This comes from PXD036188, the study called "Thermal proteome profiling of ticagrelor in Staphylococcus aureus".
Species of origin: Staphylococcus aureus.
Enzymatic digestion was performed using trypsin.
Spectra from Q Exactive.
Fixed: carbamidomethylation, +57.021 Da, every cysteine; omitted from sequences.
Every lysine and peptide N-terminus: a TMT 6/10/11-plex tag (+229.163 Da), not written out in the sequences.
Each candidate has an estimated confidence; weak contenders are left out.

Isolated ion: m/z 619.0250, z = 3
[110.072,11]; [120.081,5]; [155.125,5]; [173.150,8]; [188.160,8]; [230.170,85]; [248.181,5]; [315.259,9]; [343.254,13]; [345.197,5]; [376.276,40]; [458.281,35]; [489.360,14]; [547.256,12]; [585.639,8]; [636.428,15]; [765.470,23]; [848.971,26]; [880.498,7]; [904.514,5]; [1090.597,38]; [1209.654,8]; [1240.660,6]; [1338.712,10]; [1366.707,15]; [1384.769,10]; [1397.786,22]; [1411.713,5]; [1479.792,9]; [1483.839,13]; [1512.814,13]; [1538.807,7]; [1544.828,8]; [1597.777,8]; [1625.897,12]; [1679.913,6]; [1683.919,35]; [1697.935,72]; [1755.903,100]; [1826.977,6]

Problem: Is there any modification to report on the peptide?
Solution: No, nothing to report.

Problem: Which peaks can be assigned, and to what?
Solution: 376.28: y1 +K, 489.36: y2 +I, 636.43: y3 +F, 765.47: y4 +E, 880.50: y5 +D, 1397.79: y7 +CK, 1512.81: y8 +D, 343.25: b1 +L, 458.28: b2 +D, 1090.60: b5 +CKD, 1366.71: b7 +EF, 1479.79: b8 +I, 315.26: a1, 1338.71: a7, 120.08: imm F, 230.17: whole tag

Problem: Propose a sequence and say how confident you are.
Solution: LDCKDEFIK [high]

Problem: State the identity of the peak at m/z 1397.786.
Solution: The ion at m/z 1397.786 is y7, corresponding to the last 7 residues (CKDEFIK), charge 1+.

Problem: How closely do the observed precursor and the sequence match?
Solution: m/z (calc) = 619.0249; error = +0.1 ppm.

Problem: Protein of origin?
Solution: L-serine deaminase (sdaAB, A0A6G4Q466), residues 181 to 189; the same sequence is also encoded elsewhere (other genes: 1).